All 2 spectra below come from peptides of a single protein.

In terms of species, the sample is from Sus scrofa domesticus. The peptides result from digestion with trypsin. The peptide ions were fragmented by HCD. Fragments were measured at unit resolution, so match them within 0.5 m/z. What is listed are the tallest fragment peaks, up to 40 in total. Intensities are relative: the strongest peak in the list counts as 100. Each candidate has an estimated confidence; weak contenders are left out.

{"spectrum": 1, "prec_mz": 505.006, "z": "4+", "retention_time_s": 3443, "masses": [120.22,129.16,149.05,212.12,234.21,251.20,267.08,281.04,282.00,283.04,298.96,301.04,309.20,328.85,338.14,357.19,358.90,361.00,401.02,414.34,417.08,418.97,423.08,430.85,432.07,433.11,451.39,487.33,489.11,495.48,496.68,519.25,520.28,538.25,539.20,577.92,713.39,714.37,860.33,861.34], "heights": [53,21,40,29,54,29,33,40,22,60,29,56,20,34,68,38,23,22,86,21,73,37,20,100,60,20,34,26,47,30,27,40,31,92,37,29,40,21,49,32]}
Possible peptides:
- SLHLSPNNFFFGHSPTSK [0.99]
Ions assigned:
| m/z | ion |
|---|---|
| 120.22 | imm. F |
| 129.16 | y1-H2O |
| 234.21 | y2 |
| 328.85 | y6++ |
| 338.14 | b3 |
| 357.19 | y7++ |
| 414.34 | y4-H2O |
| 430.85 | y8++ |
| 451.39 | b4 |
| 495.48 | y9-H2O++ |
| 519.25 | y5 |
| 538.25 | b5 |
| 539.20 | b5 isotope |
| 577.92 | y10++ |
| 713.39 | y7 |
| 714.37 | y7 isotope |
| 860.33 | y8 |
| 861.34 | y8 isotope |

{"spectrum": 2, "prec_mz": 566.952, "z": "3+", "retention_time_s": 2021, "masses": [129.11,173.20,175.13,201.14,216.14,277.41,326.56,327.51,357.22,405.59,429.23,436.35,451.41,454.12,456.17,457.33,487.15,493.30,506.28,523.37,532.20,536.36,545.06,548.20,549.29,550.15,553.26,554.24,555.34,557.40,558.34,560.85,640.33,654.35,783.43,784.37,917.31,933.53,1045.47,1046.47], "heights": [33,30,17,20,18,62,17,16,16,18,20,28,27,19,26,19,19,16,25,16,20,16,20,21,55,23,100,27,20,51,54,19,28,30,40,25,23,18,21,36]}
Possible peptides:
- GIRVMPEFDTPGHSR [0.99]
Ions assigned:
| m/z | ion |
|---|---|
| 175.13 | y1 |
| 277.41 | y5++ |
| 456.17 | y4 |
| 523.37 | y9++ or b9++ |
| 548.20 | y14+++ |
| 553.26 | y5 |
| 554.24 | y5 isotope |
| 557.40 | b5 |
| 654.35 | y6 or b6 |
| 783.43 | b7 |
| 784.37 | b7 isotope |
| 1045.47 | y9 or b9 |

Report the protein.
Beta-hexosaminidase subunit beta (HEXB, Q29548).

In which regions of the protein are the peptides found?
SLHLSPNNFFFGHSPTSK (45-62), GIRVMPEFDTPGHSR (256-270).

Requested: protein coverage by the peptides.
They account for 33 of the protein's 531 residues (6%).